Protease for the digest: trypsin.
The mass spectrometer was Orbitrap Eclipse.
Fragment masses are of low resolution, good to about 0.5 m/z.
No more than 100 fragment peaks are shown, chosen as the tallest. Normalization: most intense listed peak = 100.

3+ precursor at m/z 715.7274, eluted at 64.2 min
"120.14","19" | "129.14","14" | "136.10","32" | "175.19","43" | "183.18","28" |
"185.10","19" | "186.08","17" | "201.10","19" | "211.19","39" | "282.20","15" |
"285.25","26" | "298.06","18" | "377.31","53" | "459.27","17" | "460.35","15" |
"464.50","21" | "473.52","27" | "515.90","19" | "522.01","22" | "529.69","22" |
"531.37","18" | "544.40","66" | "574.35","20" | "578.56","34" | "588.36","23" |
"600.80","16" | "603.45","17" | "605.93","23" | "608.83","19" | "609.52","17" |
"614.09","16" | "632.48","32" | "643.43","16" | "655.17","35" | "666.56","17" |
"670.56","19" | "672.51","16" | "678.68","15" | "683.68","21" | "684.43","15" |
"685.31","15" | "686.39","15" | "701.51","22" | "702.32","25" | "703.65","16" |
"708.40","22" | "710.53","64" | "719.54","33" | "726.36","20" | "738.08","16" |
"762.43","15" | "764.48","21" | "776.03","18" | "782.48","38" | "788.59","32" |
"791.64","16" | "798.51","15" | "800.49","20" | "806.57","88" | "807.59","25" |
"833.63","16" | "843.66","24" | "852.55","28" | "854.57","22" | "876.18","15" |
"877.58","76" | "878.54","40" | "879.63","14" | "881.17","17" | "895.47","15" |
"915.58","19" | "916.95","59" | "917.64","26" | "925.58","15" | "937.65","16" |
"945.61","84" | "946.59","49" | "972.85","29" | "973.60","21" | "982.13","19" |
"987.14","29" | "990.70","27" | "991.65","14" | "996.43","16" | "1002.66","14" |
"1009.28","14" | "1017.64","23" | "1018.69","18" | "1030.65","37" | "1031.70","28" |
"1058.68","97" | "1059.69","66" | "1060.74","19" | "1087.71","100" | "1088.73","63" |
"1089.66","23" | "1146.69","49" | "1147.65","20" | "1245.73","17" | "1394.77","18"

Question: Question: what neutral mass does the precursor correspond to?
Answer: Using (m/z − 1.00728) × 3, the mass is 2144.160 Da.

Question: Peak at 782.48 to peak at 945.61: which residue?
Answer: Here the gap is 163.13, a match for tyrosine (Y) with its residue mass of 163.06.

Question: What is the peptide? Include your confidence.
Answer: LPRPSSGSYLPLASSTATAIR
Assignment confidence: 99%
Could also be: nothing close

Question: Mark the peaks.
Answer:
  1087.71 y11
  1058.68 b10
  806.57 y8
  945.61 b9
  877.58 y9
  544.40 y11++
  1059.69 b10 isotope
  1088.73 y11 isotope
  946.59 b9 isotope
  175.19 y1
  878.54 y9 isotope
  211.19 b2
  782.48 b8
  578.56 b11++
  719.54 y7
  136.10 immonium Y
  632.48 y6
  183.18 a2
  473.52 b9++
  990.70 y10
  807.59 y8 isotope
  843.66 b17++
  701.51 y7-H2O
  973.60 y10-NH3
  764.48 b8-H2O
  464.50 b4 or b9-H2O++
  670.56 b13++
  531.37 y5
  460.35 y4
  991.65 y10 isotope

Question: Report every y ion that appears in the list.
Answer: y1, y4, y5, y6, y7, y8, y9, y10 and y11.